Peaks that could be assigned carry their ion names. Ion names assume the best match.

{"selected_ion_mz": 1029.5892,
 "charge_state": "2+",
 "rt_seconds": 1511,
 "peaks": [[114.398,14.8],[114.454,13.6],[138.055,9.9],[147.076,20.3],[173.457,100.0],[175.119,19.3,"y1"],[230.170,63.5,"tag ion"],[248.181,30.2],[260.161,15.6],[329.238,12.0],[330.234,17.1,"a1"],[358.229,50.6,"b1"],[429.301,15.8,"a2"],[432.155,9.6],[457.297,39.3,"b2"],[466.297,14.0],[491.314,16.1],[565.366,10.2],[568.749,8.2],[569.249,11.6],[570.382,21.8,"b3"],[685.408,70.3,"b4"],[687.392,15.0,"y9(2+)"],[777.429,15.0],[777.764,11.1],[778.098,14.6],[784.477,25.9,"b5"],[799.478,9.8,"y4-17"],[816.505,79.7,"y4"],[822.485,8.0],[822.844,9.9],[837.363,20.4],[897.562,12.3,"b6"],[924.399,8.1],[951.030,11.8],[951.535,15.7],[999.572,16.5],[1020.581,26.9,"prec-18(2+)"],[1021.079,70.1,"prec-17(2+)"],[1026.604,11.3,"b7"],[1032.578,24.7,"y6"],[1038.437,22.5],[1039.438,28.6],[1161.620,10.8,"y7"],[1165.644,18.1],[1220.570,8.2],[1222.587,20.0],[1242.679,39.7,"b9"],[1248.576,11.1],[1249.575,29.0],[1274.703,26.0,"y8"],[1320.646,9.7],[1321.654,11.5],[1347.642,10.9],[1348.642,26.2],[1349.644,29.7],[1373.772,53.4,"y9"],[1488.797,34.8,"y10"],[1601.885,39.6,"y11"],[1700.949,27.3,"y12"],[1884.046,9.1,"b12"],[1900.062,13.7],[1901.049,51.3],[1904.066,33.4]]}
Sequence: [+229.1629]-QVIDVLETDK[+229.1629]HFR - 99%
PTMs: a TMT 6/10/11-plex tag on the N-terminus and a TMT 6/10/11-plex tag on K10 | Monoisotopic mass: 2057.1675 Da | Mass error: -1.8 ppm | Intensity explained: 52% | Bonds covered: 9 of 12 | Protein match: Nucleobindin-2 (NUCB2, P80303) | Location: 60-72 | Organism: Homo sapiens | Observed mass: 2057.164 Da | Order not shown by the fragments: T8-D9, K10-F12

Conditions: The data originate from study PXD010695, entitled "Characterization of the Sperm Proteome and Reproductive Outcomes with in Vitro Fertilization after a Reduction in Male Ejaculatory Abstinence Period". The material is from Homo sapiens. Sample details: material: sperm from semen; clinical group: normal. Protein cleavage by trypsin. Acquisition: HCD on Orbitrap Fusion.